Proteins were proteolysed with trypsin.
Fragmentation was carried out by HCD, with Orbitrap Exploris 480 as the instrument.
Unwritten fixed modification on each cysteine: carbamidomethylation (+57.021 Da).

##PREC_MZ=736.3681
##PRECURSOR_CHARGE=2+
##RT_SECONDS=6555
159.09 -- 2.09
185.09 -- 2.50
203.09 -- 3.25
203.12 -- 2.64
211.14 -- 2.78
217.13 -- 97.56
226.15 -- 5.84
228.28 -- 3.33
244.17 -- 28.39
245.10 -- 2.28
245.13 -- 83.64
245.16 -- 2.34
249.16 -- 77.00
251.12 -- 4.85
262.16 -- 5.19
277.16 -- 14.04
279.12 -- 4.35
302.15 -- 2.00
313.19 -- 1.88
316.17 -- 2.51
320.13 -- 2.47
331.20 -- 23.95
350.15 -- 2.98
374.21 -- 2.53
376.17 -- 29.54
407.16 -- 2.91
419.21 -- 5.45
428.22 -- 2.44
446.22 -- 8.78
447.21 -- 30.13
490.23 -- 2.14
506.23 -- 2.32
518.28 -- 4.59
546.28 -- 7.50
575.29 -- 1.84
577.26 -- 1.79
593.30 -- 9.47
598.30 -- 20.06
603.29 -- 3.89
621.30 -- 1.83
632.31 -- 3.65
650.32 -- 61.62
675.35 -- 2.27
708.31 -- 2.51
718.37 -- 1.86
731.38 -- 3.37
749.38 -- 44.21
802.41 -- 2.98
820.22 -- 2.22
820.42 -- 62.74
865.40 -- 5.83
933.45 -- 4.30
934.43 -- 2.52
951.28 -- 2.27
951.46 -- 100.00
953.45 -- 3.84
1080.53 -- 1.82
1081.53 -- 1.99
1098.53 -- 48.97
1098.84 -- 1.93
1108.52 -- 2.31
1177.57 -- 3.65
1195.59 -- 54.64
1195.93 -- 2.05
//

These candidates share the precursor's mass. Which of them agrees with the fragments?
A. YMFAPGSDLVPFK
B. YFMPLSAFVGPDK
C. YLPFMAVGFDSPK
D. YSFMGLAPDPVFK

C = YLPFMAVGFDSPK.

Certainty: 0.99
Marked peaks: 244.17 is y2 | 331.20 is y3 | 446.22 is y4 | 593.30 is y5 | 650.32 is y6 | 749.38 is y7 | 820.42 is y8 | 951.46 is y9 | 1098.53 is y10 | 1195.59 is y11 | 598.30 is y11²⁺ | 277.16 is b2 | 374.21 is b3 | 226.15 is y2-H2O | 313.19 is y3-H2O | 428.22 is y4-H2O | 632.31 is y6-H2O | 731.38 is y7-H2O | 802.41 is y8-H2O | 933.45 is y9-H2O | 934.43 is y9-NH3 | 1080.53 is y10-H2O | 1177.57 is y11-H2O | 249.16 is a2 | 185.09 is SP internal | 203.09 is MA internal | 211.14 is LP internal | 217.13 is PF-CO internal | 245.13 is PF internal | 251.12 is FM-CO internal | 279.12 is FM internal | 302.15 is MAV internal | 320.13 is GFD internal | 376.17 is PFM internal | 447.21 is PFMA internal | 546.28 is PFMAV internal | 603.29 is PFMAVG internal | 1081.53 is y10-H2O M+1